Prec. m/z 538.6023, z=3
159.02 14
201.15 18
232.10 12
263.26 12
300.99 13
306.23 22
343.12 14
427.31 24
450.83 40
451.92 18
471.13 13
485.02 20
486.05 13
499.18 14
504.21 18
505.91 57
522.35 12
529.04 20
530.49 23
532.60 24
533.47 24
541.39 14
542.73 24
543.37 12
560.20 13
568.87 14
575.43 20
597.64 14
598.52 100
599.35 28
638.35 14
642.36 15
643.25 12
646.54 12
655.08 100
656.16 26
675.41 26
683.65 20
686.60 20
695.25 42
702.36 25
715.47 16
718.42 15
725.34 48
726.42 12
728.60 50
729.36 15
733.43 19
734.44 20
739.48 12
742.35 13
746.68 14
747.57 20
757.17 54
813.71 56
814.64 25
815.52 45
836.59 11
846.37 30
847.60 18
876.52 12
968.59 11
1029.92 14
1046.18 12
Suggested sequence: TGFINLDKPSNPSSH
Est. probability: 0.99
PTMs: none
Chemical formula: C70H108N20O24
Mass error: +0.3 ppm
Share of listed intensity explained: 34%
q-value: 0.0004
Protein: H/ACA ribonucleoprotein complex subunit DKC1 (DKC1, O60832)
Organism: Homo sapiens
Neutral mass: 1612.785 Da
Termini: one end was not made by the enzyme
Interpreted peaks: 725.34 [y7], 968.59 [y9], 598.52 [y11^2], 655.08 [y12^2], 728.60 [y13^2], 757.17 [y14^2], 159.02 [b2], 306.23 [b3], 533.47 [b5], 686.60 [b13^2], 427.31 [y4 or y8^2], 485.02 [y9^2 or b9-H2O^2], 541.39 [y5 or y10^2], 726.42 [y7 iso1]

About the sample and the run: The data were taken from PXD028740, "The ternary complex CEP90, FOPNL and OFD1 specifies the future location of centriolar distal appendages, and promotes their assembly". Species of origin: Homo sapiens. Sample details: strain: HEK293 Flp-In T-REx; material: centrosome-nucleus complexes; extract: streptavidin pull-down (BioID). Proteins were subjected to digestion with trypsin. Acquisition details: instrument Orbitrap Fusion, fragmentation CID. The fragment scans are low resolution (about ±0.5 m/z).